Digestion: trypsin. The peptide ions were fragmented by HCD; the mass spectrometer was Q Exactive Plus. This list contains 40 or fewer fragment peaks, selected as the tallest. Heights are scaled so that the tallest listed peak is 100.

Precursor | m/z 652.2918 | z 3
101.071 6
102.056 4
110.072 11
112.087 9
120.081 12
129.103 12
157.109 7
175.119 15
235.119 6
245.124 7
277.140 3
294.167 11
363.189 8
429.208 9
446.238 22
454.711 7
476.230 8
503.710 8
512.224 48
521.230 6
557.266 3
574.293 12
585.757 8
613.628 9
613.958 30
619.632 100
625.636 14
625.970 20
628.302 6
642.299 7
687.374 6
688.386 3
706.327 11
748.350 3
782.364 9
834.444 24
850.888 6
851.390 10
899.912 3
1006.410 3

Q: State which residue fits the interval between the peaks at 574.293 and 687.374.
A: Gap of 113.081 observed, consistent with residue mass 113.084 for leucine or isoleucine (L/I).

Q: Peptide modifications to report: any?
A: Yes, report phosphorylation on S3.

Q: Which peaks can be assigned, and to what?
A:
y_1 +R 175.119
y_4 +PSS 446.238
y_5 +Q 574.293
y_6 +I 687.374
y_7 +F 834.444
b_2 +RH 294.167
b_7 1006.410
b_7^2 503.710
y_1-H2O 157.109
y_2-NH3 245.124
y_4-NH3 429.208
y_5-NH3 557.266
y_13-H3PO4^2 782.364
y_14-H3PO4^2 850.888
b_2-NH3 277.140
b_3-H3PO4 363.189
b_7-H3PO4^2 454.711
b_8-H3PO4^2 512.224
b_9-H3PO4^2 585.757
b_10-H3PO4^2 642.299
b_11-H3PO4^2 706.327
p-H3PO4^3 619.632
imm. Q 101.071
imm. E 102.056
imm. H 110.072
imm. R-NH3 112.087
imm. F 120.081
y_14-H3PO4^2 13C 851.390

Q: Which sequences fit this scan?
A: RHS(+79.97)MREEDFIQPSSR 99%

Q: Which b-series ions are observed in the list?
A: b2 and b7.

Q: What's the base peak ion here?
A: Peak m/z 619.632 -> p-H3PO4^3: the whole peptide after loss of phosphoric acid.

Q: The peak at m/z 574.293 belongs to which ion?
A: The peak at m/z 574.293 is y_5: the last 5 residues (QPSSR), charge 1+.

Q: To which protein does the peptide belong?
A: Protein-tyrosine kinase 2-beta (PTK2B, Q14289), residues 776 to 790.